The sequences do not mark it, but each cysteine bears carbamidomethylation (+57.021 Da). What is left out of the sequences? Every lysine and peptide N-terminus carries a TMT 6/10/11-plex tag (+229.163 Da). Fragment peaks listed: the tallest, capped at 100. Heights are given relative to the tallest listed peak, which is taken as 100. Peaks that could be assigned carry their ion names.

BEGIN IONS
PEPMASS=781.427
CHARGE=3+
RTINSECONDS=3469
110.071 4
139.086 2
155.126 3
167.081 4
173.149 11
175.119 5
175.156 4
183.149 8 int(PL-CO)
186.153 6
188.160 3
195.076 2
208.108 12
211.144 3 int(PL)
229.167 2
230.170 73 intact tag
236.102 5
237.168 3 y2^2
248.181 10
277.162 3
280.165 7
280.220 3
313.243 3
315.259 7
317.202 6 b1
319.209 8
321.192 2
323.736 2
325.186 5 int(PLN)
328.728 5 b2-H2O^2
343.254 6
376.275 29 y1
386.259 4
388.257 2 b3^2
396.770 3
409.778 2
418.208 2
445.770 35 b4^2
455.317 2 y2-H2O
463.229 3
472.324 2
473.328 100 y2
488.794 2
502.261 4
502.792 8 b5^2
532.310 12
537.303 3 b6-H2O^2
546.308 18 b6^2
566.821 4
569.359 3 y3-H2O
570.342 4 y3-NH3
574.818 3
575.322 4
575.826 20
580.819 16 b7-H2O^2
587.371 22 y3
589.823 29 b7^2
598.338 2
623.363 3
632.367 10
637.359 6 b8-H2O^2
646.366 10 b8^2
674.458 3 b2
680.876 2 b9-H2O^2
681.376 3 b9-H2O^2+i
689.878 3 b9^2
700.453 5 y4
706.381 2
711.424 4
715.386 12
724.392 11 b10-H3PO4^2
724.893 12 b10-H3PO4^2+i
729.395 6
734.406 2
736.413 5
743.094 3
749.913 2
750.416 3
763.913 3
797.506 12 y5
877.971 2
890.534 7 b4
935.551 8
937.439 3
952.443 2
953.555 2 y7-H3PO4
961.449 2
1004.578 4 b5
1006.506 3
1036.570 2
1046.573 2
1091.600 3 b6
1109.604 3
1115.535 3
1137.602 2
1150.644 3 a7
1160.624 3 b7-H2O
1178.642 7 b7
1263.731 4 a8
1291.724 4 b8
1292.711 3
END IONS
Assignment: SKTDNSSLSS(ph)PLNPK
Match probability: 0.75
Could also be: SKTDNSSLS(ph)SPLNPK, probability 0.25
Taxon: Homo sapiens
Measured neutral mass: 2341.259 Da

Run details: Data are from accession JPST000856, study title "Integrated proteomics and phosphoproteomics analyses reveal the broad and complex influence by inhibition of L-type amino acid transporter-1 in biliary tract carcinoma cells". This sample is of Homo sapiens origin. Conditions of this sample: strain: HuCCT1; material: biliary tract cancer cells; extract: IMAC phosphopeptide enrichment. Cleavage enzyme: trypsin. The peptides were measured on Q Exactive.